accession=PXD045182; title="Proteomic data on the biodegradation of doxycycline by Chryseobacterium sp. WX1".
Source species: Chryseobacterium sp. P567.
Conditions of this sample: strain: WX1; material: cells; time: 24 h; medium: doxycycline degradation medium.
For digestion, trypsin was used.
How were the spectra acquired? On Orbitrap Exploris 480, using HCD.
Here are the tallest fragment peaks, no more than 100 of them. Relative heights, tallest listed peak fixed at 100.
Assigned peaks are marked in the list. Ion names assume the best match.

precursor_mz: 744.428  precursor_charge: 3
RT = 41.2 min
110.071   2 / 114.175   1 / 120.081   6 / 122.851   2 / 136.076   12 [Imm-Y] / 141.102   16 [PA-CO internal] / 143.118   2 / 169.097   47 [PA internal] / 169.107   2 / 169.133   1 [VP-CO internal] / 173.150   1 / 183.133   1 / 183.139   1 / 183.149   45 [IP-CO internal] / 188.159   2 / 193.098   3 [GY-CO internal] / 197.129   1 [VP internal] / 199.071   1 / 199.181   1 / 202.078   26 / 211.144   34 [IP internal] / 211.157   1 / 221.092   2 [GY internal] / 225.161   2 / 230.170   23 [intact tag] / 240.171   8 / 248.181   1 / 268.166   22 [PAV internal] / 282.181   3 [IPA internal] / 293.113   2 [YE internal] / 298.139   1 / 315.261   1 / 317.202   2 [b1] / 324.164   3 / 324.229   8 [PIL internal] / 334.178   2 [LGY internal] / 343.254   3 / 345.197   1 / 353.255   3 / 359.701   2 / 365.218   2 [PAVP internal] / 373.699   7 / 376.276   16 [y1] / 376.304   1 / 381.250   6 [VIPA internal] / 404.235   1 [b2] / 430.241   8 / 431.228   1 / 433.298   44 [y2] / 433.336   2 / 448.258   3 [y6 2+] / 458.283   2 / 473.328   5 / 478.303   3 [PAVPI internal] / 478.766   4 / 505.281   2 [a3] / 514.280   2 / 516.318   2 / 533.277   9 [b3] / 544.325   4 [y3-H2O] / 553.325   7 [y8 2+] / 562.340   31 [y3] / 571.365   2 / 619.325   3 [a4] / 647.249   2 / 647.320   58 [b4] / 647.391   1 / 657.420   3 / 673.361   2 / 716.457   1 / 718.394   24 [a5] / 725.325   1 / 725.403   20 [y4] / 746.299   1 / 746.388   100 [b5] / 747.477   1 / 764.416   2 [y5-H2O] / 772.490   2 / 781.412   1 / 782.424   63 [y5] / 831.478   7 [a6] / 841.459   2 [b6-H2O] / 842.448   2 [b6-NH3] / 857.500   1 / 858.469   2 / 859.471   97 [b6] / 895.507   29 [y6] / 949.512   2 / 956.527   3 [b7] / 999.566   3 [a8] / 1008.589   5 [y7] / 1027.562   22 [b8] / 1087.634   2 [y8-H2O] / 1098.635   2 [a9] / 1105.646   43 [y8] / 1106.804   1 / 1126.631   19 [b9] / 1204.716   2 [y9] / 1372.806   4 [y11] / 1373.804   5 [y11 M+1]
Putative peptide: [+229.1629]-SSENVIPAVPILGYEGK[+229.1629]
Estimated probability: 99%
Molecular formula: C96[13C]8H169N21[15N]2O30; Calculated monoisotopic mass: 2230.2615 Da; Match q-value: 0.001; Neutral mass: 2230.262 Da